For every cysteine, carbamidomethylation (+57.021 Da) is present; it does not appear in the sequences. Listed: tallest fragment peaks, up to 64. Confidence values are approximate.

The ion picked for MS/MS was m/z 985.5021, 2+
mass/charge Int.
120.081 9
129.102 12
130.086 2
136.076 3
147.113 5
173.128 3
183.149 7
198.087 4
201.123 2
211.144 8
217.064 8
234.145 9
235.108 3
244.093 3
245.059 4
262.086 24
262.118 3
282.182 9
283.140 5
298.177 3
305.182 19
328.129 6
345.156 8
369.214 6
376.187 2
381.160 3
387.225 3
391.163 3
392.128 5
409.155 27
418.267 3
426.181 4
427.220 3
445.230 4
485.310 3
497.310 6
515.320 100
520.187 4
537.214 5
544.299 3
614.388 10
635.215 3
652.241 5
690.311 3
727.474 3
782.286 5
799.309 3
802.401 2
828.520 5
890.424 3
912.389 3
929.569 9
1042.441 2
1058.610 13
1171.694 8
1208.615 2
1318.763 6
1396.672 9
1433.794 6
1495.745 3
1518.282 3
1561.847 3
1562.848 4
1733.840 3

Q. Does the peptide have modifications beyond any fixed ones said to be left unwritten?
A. Yes, it is modified: oxidation on M1.

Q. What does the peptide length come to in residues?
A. 17 amino acid residues.

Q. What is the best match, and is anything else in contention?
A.
#1 M[+15.9949]NFQDFIETTLVPIASK (99%)

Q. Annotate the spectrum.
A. y1 = 147.113; y2 = 234.145; y3 = 305.182; y4 = 418.267; y5 = 515.320; y6 = 614.388; y7 = 727.474; y8 = 828.520; y9 = 929.569; y10 = 1058.610; y11 = 1171.694; y12 = 1318.763; y13 = 1433.794; y14 = 1561.847; b2 = 262.086; b3 = 409.155; b4 = 537.214; b5 = 652.241; b6 = 799.309; b7 = 912.389; y1-H2O = 129.102; y1-NH3 = 130.086; y5-H2O = 497.310; b2-CH4SO = 198.087; b2-NH3 = 245.059; b3-CH4SO = 345.156; b3-NH3 = 392.128; b4-NH3 = 520.187; b5-NH3 = 635.215; b6-NH3 = 782.286; a3 = 381.160; int(PI-CO) = 183.149; int(PI) = 211.144; int(QD) = 244.093; int(NF) = 262.118; int(PIA) = 282.182; int(PIAS) = 369.214; int(DFI) = 376.187; int(FQD) = 391.163; int(IETT) = 445.230; imm(F) = 120.081; y14 13C = 1562.848

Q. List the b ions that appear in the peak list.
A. b2, b3, b4, b5, b6 and b7.

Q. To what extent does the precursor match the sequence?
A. Referenced to the computed m/z of 985.5006, the error is +1.5 ppm.